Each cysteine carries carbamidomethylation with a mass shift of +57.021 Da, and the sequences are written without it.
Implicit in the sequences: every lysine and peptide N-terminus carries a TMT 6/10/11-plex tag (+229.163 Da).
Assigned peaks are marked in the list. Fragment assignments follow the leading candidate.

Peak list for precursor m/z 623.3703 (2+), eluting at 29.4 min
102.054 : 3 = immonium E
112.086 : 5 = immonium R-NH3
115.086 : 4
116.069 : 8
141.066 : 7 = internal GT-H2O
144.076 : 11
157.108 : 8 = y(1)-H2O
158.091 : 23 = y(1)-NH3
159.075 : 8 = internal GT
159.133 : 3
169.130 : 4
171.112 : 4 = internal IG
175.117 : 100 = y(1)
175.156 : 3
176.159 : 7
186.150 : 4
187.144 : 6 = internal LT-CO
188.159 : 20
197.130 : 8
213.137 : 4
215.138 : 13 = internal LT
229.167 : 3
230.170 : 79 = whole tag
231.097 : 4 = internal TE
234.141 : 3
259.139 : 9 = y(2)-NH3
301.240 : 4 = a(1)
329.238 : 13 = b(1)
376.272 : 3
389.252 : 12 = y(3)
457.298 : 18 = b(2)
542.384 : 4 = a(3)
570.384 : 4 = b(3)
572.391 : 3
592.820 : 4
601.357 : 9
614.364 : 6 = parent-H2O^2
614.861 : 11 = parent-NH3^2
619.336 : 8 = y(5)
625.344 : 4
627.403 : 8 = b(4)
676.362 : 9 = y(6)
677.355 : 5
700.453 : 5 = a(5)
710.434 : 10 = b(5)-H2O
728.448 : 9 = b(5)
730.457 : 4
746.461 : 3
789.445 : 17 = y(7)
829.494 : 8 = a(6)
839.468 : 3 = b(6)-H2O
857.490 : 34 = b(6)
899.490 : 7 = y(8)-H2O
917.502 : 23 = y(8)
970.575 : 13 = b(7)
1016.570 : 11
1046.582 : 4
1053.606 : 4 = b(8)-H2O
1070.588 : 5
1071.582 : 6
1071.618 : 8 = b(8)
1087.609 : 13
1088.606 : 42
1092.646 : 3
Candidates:
#1 VQIGTELTR: 0.99
Molecular formula: C51[13C]4H97N14[15N]O17; Measured neutral mass: 1244.726 Da; Specificity: one end was not made by the enzyme; Order taken from the database: none

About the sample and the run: Sample details: organism: Haematococcus pluvialis; material: extracellular vesicles from culture medium; treatment: high light (350 µmol/m2/s) and sodium acetate (45 mM) stress; extract: exosome protein extraction kit, tryptic peptides; method: TMT labelling, HPLC fractionation, LC-MS/MS. Digestion was done with trypsin.